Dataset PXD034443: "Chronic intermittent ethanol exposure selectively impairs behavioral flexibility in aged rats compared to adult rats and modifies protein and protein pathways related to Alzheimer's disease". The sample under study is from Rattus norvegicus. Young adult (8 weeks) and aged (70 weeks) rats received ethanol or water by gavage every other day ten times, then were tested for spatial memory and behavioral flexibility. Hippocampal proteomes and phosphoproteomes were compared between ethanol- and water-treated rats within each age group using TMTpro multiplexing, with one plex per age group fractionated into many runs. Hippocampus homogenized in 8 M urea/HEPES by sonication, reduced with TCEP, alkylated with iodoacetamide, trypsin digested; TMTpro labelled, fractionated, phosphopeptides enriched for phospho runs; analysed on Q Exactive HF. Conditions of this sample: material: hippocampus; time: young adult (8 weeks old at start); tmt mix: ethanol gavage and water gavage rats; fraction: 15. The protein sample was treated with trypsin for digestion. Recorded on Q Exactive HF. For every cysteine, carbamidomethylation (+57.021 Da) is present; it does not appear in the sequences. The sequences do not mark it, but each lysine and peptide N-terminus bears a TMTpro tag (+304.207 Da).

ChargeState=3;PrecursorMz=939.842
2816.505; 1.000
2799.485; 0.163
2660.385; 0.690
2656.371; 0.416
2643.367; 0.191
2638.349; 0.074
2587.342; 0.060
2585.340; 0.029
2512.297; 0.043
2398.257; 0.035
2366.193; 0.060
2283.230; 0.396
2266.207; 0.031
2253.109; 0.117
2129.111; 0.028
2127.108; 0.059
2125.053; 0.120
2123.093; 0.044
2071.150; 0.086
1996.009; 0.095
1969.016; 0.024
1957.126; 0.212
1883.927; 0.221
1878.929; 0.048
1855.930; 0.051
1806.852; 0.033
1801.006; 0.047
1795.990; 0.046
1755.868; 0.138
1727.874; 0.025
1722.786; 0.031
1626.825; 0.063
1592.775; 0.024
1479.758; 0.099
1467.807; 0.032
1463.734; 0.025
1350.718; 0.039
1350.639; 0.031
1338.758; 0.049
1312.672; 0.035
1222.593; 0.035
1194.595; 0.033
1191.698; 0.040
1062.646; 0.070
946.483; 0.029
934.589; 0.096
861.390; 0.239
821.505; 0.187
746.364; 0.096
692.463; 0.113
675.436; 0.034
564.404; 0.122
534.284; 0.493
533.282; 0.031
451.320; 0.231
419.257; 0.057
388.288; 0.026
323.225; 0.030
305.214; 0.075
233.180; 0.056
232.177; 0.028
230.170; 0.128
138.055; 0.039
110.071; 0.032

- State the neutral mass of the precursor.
  The calculation (m/z − 1.00728) × 3 returns 2816.504 Da.

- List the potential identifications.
  NDPDDGKEFEQIEQLK (0.99)

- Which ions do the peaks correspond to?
  305.214 is intact tag, 419.257 is b1, 451.320 is y1, 534.284 is b2, 564.404 is y2, 675.436 is y3-NH3, 692.463 is y3, 746.364 is b4, 821.505 is y4, 861.390 is b5, 934.589 is y5, 946.483 is internal PDDGKE, 1062.646 is y6, 1191.698 is y7, 1338.758 is y8, 1350.718 is b7, 1467.807 is y9, 1479.758 is b8, 1626.825 is b9, 1727.874 is a10, 1755.868 is b10, 1855.930 is a11, 1883.927 is b11, 1957.126 is y11, 2266.207 is y14-H2O

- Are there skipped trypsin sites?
  The enzyme failed to cut after K7, giving a count of 1.